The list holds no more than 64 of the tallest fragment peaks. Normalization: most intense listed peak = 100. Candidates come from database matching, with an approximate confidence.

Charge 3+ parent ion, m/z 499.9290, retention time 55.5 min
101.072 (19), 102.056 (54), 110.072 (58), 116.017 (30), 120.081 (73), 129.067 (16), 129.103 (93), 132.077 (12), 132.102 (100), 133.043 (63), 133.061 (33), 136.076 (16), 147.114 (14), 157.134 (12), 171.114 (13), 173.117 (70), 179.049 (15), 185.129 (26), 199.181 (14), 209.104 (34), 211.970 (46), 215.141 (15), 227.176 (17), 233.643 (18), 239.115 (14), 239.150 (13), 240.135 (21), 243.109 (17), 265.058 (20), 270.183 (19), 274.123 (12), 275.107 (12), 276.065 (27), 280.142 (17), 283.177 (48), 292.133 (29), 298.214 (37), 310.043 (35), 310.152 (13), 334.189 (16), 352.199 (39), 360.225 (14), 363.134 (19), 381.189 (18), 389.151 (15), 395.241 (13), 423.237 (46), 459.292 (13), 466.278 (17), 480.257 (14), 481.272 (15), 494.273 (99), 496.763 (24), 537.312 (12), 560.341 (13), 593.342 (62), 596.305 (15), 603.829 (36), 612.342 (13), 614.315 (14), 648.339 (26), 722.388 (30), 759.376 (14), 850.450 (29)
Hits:
* LTHAAVEQKLDC[Carbamidomethyl]L - 99%
Molecular formula: C64H108N18O21S; Calculated monoisotopic mass: 1496.7657 Da; Intensity explained: 47%; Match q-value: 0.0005; Neutral mass: 1496.765 Da
Identified fragments: 132.102 -> y1; 292.133 -> y2; 648.339 -> y5; 215.141 -> b2; 352.199 -> b3; 423.237 -> b4; 494.273 -> b5; 593.342 -> b6; 722.388 -> b7; 850.450 -> b8; 603.829 -> b11(2+); 274.123 -> y2-H2O; 389.151 -> y3-H2O; 759.376 -> y6-NH3; 334.189 -> b3-H2O; 537.312 -> b10-H2O(2+); 395.241 -> a4; 466.278 -> a5; 280.142 -> internal HAA; 310.152 -> internal THA; 381.189 -> internal THAA; 101.072 -> immonium Q; 102.056 -> immonium E; 110.072 -> immonium H; 133.043 -> immonium C(cam)

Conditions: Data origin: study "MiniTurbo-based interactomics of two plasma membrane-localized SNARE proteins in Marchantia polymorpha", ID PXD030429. Origin (species): Marchantia polymorpha. Cleavage enzyme: trypsin. Instrument: Q Exactive (fragmentation by HCD).